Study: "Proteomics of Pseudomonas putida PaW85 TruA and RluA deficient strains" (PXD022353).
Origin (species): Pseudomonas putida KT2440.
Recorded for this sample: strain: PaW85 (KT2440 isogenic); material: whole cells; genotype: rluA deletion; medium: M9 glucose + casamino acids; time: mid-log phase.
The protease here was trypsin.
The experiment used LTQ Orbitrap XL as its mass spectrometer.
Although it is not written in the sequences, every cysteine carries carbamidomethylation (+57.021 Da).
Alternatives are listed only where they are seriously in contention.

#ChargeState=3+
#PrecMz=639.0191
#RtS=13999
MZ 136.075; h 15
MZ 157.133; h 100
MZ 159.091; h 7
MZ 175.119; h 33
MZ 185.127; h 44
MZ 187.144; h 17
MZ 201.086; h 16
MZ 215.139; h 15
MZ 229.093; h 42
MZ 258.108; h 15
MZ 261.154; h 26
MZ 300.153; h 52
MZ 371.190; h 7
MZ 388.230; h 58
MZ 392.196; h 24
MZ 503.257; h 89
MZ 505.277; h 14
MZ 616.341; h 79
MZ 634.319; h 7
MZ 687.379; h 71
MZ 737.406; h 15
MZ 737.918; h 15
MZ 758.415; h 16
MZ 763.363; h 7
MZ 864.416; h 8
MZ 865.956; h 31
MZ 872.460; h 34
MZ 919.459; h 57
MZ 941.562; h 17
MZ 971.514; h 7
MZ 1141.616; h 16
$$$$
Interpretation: ALDAAGFKGLVNAALDAAAR [0.99]
Error: +1.6 ppm | Matched intensity: 70% | Bonds covered: 13 of 19 | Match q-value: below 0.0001 | Taxon: Pseudomonas putida | Measured neutral mass: 1914.035 Da | Order not fixed by the main ion series: A1-L2, G6-K8, G9-L10
Fragment assignments: 175.119 y1, 388.230 y4, 503.257 y5, 616.341 y6, 687.379 y7, 758.415 y8, 872.460 y9, 971.514 y10, 1141.616 y12, 737.406 y15++, 865.956 y18++, 185.127 b2, 300.153 b3, 371.190 b4, 157.133 a2, 258.108 internal DAA